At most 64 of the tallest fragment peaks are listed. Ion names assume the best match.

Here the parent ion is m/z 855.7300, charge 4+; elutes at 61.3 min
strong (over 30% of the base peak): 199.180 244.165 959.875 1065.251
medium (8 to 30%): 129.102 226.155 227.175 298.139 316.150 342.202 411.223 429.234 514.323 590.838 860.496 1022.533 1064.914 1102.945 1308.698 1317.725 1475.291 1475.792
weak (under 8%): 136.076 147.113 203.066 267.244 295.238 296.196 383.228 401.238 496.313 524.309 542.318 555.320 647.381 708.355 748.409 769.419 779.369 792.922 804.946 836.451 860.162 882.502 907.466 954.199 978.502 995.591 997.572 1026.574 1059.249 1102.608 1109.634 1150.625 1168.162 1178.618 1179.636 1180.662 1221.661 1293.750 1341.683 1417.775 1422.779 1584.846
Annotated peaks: [(244.165, "y2"), (199.180, "a2"), (1065.251, "y28³⁺ isotope"), (959.875, "y25³⁺"), (227.175, "b2"), (1064.914, "y28³⁺"), (429.234, "b4"), (298.139, "internal LDS-H2O"), (411.223, "b4-H2O"), (129.102, "y1-H2O"), (226.155, "y2-H2O"), (316.150, "internal LDS"), (342.202, "b3"), (1022.533, "y8"), (860.496, "y22³⁺ isotope"), (1102.945, "y29³⁺ isotope"), (1308.698, "y11"), (514.323, "a5"), (147.113, "y1"), (1026.574, "y27³⁺"), (542.318, "b5"), (1059.249, "b28³⁺"), (860.162, "y22³⁺"), (708.355, "y6"), (836.451, "y7"), (1150.625, "y9"), (1584.846, "y13"), (524.309, "b5-H2O"), (136.076, "imm(Y)"), (203.066, "internal DS"), (792.922, "y13²⁺"), (401.238, "a4"), (1221.661, "y10"), (1102.608, "y29³⁺")]
Possible sequences:
1) LLDSLPSDTRLVLLNAIYLSAKWKTTFDPK with an M+1 precursor: 85%
2) something unlisted: 15%
Monoisotopic mass: 3417.8912 Da; Protein's organism: Homo sapiens; Neutral mass: 3418.891 Da (M+1 peak); Order taken from the database: P6-D8, T9-I17, Y18-L19, T25-D28

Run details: Sample organism: Homo sapiens. Digestion of the proteins employed trypsin. Fragmented using HCD.